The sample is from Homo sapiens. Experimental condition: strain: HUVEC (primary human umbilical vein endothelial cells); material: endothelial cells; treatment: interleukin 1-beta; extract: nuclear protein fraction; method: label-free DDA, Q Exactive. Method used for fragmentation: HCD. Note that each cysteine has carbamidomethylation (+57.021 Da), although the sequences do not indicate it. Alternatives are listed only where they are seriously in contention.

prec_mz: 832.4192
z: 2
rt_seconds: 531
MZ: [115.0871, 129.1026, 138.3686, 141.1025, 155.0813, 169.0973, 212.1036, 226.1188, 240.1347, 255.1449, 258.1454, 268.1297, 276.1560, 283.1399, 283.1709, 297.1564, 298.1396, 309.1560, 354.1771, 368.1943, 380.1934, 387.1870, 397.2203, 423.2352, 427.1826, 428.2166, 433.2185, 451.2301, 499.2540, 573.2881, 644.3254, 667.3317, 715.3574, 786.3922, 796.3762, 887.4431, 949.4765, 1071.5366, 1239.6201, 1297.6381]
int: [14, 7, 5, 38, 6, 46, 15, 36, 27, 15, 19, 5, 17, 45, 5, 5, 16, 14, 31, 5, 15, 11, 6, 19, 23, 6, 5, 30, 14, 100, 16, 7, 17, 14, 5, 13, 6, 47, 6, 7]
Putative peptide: AAPAGGPAPSTAAAPAEEK
Assignment confidence: 0.98
Modified residues: none; Monoisotopic mass: 1662.8213 Da; Precursor mass error: +1.5 ppm; Taxon: Homo sapiens; Measured neutral mass: 1662.824 Da; Residues the ladder does not order: A1-P3, A4-G5, P7-A8, P9-S10, P15-E17, E18-K19
Identified fragments: a2 115.0871, y1-H2O 129.1026, internal AP-CO 141.1025, internal GP 155.0813, internal AP 169.0973, internal GGP 212.1036, internal PAG 226.1188, b3 240.1347, y2-H2O 258.1454, y2 276.1560, internal PAGG 283.1399, internal APAG 297.1564, internal PAE 298.1396, b5 368.1943, internal PAGGP 380.1934, y3-H2O 387.1870, internal PAEE 427.1826, internal PSTAA 428.2166, internal PAGGPA 451.2301, internal PSTAAA 499.2540, y5 573.2881, y6 644.3254, y7 715.3574, y8 786.3922, y9 887.4431, b12 949.4765, y11 1071.5366, y13 1239.6201